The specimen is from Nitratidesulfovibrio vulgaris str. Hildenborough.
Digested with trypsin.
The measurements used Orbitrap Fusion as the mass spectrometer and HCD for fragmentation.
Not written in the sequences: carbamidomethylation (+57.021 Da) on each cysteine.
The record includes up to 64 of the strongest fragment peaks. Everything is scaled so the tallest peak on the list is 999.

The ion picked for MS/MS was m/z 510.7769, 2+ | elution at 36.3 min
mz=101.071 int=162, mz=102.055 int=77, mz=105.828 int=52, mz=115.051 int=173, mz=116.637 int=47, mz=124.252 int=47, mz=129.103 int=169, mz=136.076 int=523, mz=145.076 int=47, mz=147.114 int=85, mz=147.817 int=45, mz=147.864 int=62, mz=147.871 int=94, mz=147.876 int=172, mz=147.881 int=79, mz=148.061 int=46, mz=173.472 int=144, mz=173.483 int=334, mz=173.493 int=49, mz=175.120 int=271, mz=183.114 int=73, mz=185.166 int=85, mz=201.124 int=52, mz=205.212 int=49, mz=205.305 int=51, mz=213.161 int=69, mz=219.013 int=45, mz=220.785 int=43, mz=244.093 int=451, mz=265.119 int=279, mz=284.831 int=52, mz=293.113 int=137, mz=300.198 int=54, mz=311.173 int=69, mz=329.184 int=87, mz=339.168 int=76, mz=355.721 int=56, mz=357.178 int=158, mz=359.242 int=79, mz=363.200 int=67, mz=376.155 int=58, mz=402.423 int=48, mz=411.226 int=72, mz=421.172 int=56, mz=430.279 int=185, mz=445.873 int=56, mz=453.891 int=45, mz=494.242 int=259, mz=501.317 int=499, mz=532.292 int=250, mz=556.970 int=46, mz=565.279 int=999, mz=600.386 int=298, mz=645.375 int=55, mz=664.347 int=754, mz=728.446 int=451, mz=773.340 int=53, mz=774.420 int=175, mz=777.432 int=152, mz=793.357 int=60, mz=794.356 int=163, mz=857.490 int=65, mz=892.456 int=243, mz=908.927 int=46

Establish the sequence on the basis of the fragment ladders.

Precursor m/z 510.7769, charge 2+, neutral mass 1019.539 Da.

y ions: C-terminus first, starting mass water plus a proton (19.018):
y1 175.120: +156.102 = R
y3 359.242: +184.122 = a gap (could be A + L/I, in either order)
y4 430.279: +71.037 = A
y5 501.317: +71.038 = A
y6 600.386: +99.069 = V
y7 728.446: +128.060 = Q
y8 857.490: +129.044 = E
From the end of the y ladder to the whole peptide (MH+): 163.06 = Y

b series from the N-terminal end, starting value H+ (1.007):
b2 293.113: +292.106 = a gap (could be E + Y, in either order)
b3 421.172: +128.059 = Q

Result: YEQVAA<gap 184.122>R, incomplete where a mass is shown.

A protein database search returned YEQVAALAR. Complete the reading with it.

- LA: calculated 184.121, observed 184.122
The whole peptide comes to 1019.540 Da, against 1019.539 measured.

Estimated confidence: firm
Marked peaks: imm(Q) (101.071) | imm(E) (102.055) | imm(Y) (136.076) | y1 (175.120) | a2 (265.119) | b2 (293.113) | EQV-H2O internal (339.168) | EQV internal (357.178) | y3 (359.242) | b3 (421.172) | y4 (430.279) | y5 (501.317) | y6 (600.386) | y7 (728.446) | y8 (857.490)